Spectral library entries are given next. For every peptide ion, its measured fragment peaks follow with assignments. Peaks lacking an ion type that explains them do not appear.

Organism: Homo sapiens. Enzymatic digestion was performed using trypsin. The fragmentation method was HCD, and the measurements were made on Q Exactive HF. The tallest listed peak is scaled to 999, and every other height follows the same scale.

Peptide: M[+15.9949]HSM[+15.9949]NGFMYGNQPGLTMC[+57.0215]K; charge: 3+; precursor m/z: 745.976
120.080 [182] (imm(F)), 129.102 [96] (y1-18), 130.086 [47] (y1-17), 133.042 [48] (imm(C(cam))), 136.075 [606] (imm(Y)), 147.112 [78] (y1), 155.081 [70] (int PG), 172.071 [75] (int NG),
221.101 [62] (b2-64), 243.108 [60] (int NQ), 268.165 [62] (int PGL), 285.100 [115] (b2), 289.131 [43] (y2-18), 300.128 [58] (int GNQ), 307.142 [311] (y2), 335.134 [88] (int YGN),
345.620 [73] (b6^2), 369.211 [61] (int PGLT), 403.697 [152] (y7^2), 419.155 [52] (b7^2), 438.182 [173] (y3), 458.717 [35] (y8-18^2), 500.255 [54] (int PGLTM), 539.229 [234] (y4),
652.319 [53] (y5), 660.279 [34] (int PGLTMC[+57.0215]), 690.232 [134] (b6), 709.333 [180] (y6), 773.297 [138] (b7-64), 788.375 [59] (y7-18), 806.386 [999] (y7), 837.298 [329] (b7),
904.341 [131] (b8-64), 917.420 [130] (y8-17), 940.343 [33] (a8), 951.316 [36] (b8-17), 968.338 [324] (b8), 1048.485 [58] (y9), 1067.399 [47] (b9-64), 1088.481 [70] (y10-17),
1105.508 [106] (y10), 1131.401 [50] (b9), 1188.424 [33] (b10), 1268.573 [54] (y11)
Confidence: 99%